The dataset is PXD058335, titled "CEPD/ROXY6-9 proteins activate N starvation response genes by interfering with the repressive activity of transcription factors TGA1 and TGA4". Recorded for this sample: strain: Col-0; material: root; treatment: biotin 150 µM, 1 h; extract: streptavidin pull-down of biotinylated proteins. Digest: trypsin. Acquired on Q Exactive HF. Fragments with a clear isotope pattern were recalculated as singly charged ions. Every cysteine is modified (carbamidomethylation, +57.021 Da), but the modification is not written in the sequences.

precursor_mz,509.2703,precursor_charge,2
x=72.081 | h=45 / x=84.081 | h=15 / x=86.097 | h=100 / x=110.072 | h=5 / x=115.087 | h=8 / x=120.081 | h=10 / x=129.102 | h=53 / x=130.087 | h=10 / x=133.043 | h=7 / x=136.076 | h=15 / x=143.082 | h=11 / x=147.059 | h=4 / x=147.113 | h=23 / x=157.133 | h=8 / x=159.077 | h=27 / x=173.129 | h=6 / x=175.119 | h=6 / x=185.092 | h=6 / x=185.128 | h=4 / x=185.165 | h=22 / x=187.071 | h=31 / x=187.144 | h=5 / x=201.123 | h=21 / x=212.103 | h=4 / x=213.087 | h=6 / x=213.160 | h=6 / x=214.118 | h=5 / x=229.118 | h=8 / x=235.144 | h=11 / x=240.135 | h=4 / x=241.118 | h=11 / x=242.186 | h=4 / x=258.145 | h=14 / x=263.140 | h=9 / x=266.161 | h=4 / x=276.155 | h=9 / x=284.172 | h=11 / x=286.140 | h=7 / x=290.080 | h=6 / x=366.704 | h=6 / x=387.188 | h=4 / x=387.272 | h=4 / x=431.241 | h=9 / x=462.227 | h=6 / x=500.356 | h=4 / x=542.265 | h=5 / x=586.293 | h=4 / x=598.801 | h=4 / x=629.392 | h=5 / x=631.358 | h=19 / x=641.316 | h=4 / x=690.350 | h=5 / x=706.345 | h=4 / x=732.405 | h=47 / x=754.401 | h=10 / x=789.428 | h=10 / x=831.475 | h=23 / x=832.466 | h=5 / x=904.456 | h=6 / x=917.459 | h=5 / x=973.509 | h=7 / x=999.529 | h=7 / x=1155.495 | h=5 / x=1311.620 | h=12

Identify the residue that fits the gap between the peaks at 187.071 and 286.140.
The two peaks differ by 99.069; this matches valine (V), residue mass 99.068.

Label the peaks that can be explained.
[(147.113, "y1 +K"), (284.172, "y2 +H"), (431.241, "y3 +F"), (631.358, "y5 +SI"), (732.405, "y6 +T"), (366.704, "y6++"), (831.475, "y7 +V"), (187.071, "b2 +N[+0.9840]A"), (286.140, "b3 +V"), (387.188, "b4 +T"), (129.102, "y1-H2O"), (130.087, "y1-NH3"), (266.161, "y2-H2O"), (159.077, "a2"), (258.145, "a3"), (173.129, "internal VT-CO"), (201.123, "internal VT"), (72.081, "Imm-V"), (84.081, "Imm-K-NH3"), (86.097, "Imm-L/I"), (110.072, "Imm-H"), (120.081, "Imm-F")]

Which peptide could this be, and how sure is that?
N[+0.9840]AVTSIFHK
How sure: 0.98

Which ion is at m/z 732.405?
The ion y6 accounts for m/z 732.405: the last 6 residues (TSIFHK), charge 1+.

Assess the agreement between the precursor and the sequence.
The computed m/z is 509.2718; the error is therefore -3.0 ppm.